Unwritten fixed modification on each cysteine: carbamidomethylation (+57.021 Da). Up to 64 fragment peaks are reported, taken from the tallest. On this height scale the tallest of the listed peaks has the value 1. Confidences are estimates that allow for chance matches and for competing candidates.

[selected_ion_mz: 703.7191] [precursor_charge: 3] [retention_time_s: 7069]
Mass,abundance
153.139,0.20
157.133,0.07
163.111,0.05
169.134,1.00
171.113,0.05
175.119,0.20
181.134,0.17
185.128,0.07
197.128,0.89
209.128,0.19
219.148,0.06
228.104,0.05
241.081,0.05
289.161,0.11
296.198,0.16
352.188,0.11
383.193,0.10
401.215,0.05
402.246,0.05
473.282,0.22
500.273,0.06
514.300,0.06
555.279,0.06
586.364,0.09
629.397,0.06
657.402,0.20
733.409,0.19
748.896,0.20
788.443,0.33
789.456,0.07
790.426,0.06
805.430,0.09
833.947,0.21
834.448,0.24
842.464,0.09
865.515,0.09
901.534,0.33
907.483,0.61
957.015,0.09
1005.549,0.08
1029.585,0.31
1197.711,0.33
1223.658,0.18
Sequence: VPVFGICLGHQIMALALGGR - near certain
Modifications: only the fixed ones
Molecular formula: C95H157N27O23S2
Mass error: -1.5 ppm
Intensity explained: 75%
Cleavages seen: 16 of 19
From protein: Carbamoyl phosphate synthase small chain (carA, Q1D6L7)
Protein positions: 261-280
Protein's organism: Myxococcus xanthus
Measured neutral mass: 2108.135 Da
Residues whose order the peaks leave open: C7-L8, G9-H10
Annotation: 169.134 is a2, 197.128 is b2, 907.483 is y17++, 788.443 is y8, 901.534 is y9, 1029.585 is y10, 834.448 is y16++ iso1, 473.282 is y5, 833.947 is y16++, 748.896 is y14++, 175.119 is y1, 657.402 is y7, 1223.658 is y12, 296.198 is b3, 289.161 is y3, 586.364 is y6, 805.430 is y15++, 957.015 is y18++, 1005.549 is y19++, 185.128 is internal AL, 157.133 is internal AL-CO, 514.300 is internal PVFGI, 401.215 is internal PVFG, 402.246 is y4, 171.113 is internal GI

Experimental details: The sample was prepared from Myxococcus xanthus DK 1622. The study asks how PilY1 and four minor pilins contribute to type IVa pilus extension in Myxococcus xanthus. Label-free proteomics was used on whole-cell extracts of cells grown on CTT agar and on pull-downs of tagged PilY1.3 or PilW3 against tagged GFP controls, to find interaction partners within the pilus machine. The sample: strain: DK1622 derivative. Proteins were subjected to digestion with trypsin. Source instrument: Q Exactive.